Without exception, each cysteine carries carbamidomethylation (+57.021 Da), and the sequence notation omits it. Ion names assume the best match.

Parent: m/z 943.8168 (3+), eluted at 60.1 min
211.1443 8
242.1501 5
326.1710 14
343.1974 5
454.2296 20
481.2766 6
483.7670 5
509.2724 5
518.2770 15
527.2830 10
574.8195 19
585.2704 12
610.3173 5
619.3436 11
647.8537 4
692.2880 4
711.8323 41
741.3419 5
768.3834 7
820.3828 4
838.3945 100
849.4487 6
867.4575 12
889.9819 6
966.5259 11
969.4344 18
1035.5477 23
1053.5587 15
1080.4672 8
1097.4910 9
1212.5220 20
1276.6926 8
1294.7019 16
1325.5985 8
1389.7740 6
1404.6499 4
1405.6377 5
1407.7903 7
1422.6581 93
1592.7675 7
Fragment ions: 838.3945 = y(8), 1422.6581 = y(13), 711.8323 = y(13)(2+), 1035.5477 = b(12)-H2O, 454.2296 = int(PLDQ), 1212.5220 = y(11), 969.4344 = y(9), 1294.7019 = b(15), 1053.5587 = b(12), 326.1710 = int(PLD), 867.4575 = b(10), 585.2704 = int(PLDQM), 966.5259 = b(11), 1097.4910 = y(10), 1276.6926 = b(15)-H2O, 1080.4672 = y(10)-NH3, 1325.5985 = y(12), 211.1443 = int(LP), 1407.7903 = b(16), 1592.7675 = y(15), 768.3834 = b(9), 849.4487 = b(10)-H2O, 481.2766 = b(6), 1389.7740 = b(16)-H2O, 1405.6377 = y(13)-NH3, 242.1501 = b(3), 741.3419 = y(7), 610.3173 = b(7), 1404.6499 = y(13)-H2O, 820.3828 = y(8)-H2O
Call: LAGPAAEGTVVSLAGLPLDQMPGGSTYEK
Probability correct: 99%
Could also be: -
Molecular formula: C124H201N31O42S | Monoisotopic mass: 2828.4266 Da | Share of listed intensity explained: 85% | Bonds covered: 16 of 28 | Protein match: ABC-type transporter, periplasmic component: HAAT family (H16_A3630, Q0K5N4) | Position in protein: 267-295 | Organism: Cupriavidus necator | Order not shown by the fragments: L1-G3, P4-A6, G8-T9, L13-A14, G23-K29

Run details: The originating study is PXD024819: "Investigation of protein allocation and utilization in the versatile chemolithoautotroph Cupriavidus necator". In terms of species, the sample is from Cupriavidus necator H16. Bead-beating lysis in urea/TEAB, DTT reduction, chloroacetamide alkylation, Lys-C and trypsin digestion, SPE cleanup; nanoLC C18 (50 cm) 90 min gradient on Q Exactive HF, data-dependent top-8 acquisition, label-free. Sample conditions: strain: H16 (DSM 428); genome: GCA_000009285.2; material: whole cells; setting: chemostat steady state; medium: minimal medium, ammonium limitation (fructose carbon source); dilution rate: 0.25 per hour. The peptides come from proteins digested with trypsin. Fragmentation: HCD; instrument: Q Exactive HF.